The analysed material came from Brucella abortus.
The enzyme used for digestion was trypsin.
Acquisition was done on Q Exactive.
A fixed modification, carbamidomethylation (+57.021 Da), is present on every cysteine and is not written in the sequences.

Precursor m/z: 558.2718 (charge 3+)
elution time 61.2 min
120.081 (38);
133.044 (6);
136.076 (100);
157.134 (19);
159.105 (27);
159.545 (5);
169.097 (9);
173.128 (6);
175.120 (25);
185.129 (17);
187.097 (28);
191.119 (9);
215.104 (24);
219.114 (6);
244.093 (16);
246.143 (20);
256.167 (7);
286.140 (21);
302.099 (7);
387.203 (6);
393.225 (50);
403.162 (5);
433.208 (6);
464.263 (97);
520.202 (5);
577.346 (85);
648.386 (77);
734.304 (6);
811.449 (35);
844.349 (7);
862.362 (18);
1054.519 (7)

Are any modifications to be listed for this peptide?
Modifications to report: none.

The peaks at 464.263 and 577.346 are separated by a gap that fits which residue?
The spacing of 113.083 matches leucine or isoleucine (L/I), whose residue mass is 113.084.

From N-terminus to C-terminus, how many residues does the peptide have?
15 residues long.

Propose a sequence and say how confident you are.
VDAFGEDQYAIAFAR
Estimated confidence: 0.99
Also possible: nothing close

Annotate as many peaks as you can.
175.120: y1 | 393.225: y3 | 464.263: y4 | 577.346: y5 | 648.386: y6 | 811.449: y7 | 215.104: b2 | 286.140: b3 | 433.208: b4 | 734.304: b7 | 862.362: b8 | 844.349: b8-H2O | 157.134: internal AI-CO | 185.129: internal AI | 191.119: internal AF-CO | 219.114: internal AF | 244.093: internal DQ | 256.167: internal AIA | 302.099: internal GED | 120.081: imm(F) | 136.076: imm(Y)

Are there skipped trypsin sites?
Count: 0.

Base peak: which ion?
The peak at m/z 136.076 is the ion imm(Y), which here means the immonium ion of tyrosine.

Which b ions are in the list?
b2, b3, b4, b7 and b8.